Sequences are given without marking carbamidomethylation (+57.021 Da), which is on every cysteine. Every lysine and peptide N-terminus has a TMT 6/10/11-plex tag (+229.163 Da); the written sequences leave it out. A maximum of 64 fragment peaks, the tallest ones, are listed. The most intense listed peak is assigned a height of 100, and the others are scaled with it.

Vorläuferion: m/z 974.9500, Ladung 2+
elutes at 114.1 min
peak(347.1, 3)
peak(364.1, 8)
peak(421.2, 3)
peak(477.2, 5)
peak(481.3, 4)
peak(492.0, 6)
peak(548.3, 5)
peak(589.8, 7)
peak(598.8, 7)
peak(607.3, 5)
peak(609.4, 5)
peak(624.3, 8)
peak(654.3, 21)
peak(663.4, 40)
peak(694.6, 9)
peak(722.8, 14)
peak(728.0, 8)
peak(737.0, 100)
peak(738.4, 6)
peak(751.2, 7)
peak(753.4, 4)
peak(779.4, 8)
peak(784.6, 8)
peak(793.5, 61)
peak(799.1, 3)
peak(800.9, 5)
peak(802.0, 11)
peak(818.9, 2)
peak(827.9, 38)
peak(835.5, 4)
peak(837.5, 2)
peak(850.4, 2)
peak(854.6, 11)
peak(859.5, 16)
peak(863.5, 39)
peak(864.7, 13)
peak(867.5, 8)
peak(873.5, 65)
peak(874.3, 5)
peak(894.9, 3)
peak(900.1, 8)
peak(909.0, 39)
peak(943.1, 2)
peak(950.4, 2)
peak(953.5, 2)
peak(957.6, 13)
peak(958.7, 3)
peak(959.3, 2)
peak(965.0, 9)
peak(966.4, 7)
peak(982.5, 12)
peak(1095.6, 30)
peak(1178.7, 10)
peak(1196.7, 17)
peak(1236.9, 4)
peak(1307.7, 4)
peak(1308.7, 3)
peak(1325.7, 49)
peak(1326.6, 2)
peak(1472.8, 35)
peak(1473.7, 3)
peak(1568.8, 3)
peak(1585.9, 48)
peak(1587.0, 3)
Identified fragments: {"364.1": "y3 +CAN", "477.2": "y4 +L", "624.3": "y5 +F", "753.4": "y6 +E", "854.6": "y7 +T", "481.3": "b2 +NH", "609.4": "b3 +Q", "738.4": "b4 +E", "867.5": "b5 +E", "982.5": "b6 +D", "1095.6": "b7 +L", "1196.7": "b8 +T", "1325.7": "b9 +E", "663.4": "b9^2+", "1472.8": "b10 +F", "737.0": "b10^2+", "1585.9": "b11 +L", "793.5": "b11^2+", "873.5": "b12^2+ +C", "909.0": "b13^2+ +A", "347.1": "y3-17", "607.3": "y5-17", "837.5": "y7-17", "950.4": "y8-17", "850.4": "b5-17", "1178.7": "b8-18", "1307.7": "b9-18", "1568.8": "b11-17", "900.1": "b13-18^2+", "1326.6": "b9 isotope", "1473.7": "b10 isotope", "1587.0": "b11 isotope"}
Leading candidate: NHQEEDLTEFLCAN - confident
Formula: C79[13C]4H126N21[15N]O30S
Species: Homo sapiens
Measured neutral mass: 1947.885 Da
Residues the ladder does not order: N1-H2

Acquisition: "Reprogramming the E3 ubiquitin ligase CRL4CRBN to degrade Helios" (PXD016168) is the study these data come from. The analysed material came from Homo sapiens. Sample details: run type: fraction series; strain: Jurkat; material: cells; health: T-cell acute lymphoblastic leukemia cell line; time: 4 hours; tmt channels: vehicle (DMSO) x3, ALV1 1 µM, ALV2 1 µM; fraction: 16. The proteins had been digested by trypsin. Mass spectrometer Orbitrap Fusion Lumos, fragmentation CID. The fragment scans are low resolution (about ±0.5 m/z).